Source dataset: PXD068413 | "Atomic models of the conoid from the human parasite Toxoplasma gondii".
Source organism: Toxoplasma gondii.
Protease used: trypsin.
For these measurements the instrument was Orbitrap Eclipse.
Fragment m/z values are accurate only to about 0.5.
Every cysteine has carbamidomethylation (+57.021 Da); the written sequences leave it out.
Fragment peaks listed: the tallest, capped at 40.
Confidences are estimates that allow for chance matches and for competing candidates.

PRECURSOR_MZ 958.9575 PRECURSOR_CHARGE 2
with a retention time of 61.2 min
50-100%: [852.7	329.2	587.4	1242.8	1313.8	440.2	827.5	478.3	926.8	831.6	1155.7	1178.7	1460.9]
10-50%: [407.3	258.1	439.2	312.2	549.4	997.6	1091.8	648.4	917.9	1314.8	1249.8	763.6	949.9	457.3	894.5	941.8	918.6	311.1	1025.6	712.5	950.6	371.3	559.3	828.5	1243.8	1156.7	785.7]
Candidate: QAEQFASGTAVDYAALM[Oxidation]K
Estimated probability: 99%
PTMs: oxidation on M17
Formula: C83H129N21O29S
Mass error: +1.0 ppm
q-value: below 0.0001
Protein's organism: Toxoplasma gondii
Residues whose order the peaks leave open: Q1-E3, G8-T9, A10-V11, L16-K18
Annotation: 329.2 [b3], 1242.8 [y12], 1313.8 [y13], 827.5 [y7], 478.3 [y4], 1155.7 [y11], 1460.9 [y14], 407.3 [y3], 439.2 [b4-H2O], 312.2 [b3-NH3], 549.4 [y5], 997.6 [y9], 1314.8 [y13 M+1], 949.9 [p-H2O++], 457.3 [b4], 712.5 [y6], 828.5 [y7 M+1], 1243.8 [y12 M+1], 1156.7 [y11 M+1], 785.7 [y15-H2O++]